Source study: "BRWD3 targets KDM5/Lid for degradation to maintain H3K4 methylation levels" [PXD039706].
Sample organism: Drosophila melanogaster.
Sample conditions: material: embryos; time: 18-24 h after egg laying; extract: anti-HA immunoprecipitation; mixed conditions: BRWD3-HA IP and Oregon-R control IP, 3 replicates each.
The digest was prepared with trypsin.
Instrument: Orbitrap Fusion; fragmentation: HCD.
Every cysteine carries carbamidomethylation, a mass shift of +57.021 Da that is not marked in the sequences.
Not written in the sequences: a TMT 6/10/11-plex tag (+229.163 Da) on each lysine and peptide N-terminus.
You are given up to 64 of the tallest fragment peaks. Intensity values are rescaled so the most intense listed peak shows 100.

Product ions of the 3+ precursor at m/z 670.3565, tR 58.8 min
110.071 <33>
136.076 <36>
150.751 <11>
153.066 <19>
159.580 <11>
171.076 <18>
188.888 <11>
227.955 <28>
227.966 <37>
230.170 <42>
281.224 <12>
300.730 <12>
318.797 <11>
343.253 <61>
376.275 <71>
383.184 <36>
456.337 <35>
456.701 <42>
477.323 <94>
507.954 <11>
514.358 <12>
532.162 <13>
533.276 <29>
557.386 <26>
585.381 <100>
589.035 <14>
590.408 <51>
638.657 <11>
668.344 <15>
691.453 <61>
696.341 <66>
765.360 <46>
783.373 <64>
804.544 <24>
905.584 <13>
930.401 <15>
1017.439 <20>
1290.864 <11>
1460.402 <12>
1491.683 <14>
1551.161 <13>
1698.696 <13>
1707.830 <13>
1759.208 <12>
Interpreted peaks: 376.275 (y(1) +K) | 477.323 (y(2) +T) | 590.408 (y(3) +L) | 691.453 (y(4) +T) | 804.544 (y(5) +L) | 905.584 (y(6) +T) | 533.276 (b(3) +DST) | 696.341 (b(4) +Y) | 783.373 (b(5) +S) | 930.401 (b(6) +M[Oxidation]) | 1017.439 (b(7) +S) | 765.360 (b(5)-H2O) | 668.344 (a(4)) | 136.076 (Y immonium) | 230.170 (intact tag)
Rank 1: DSTYSM[Oxidation]SSTLTLTK (99%)
Elemental formula: C80[13C]8H147N17[15N]2O31S | Monoisotopic mass: 2008.0440 Da | Precursor error: +1.8 ppm | Bond coverage: 11 of 13 | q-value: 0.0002 | Neutral mass: 2008.048 Da | Order taken from the database: D1-T3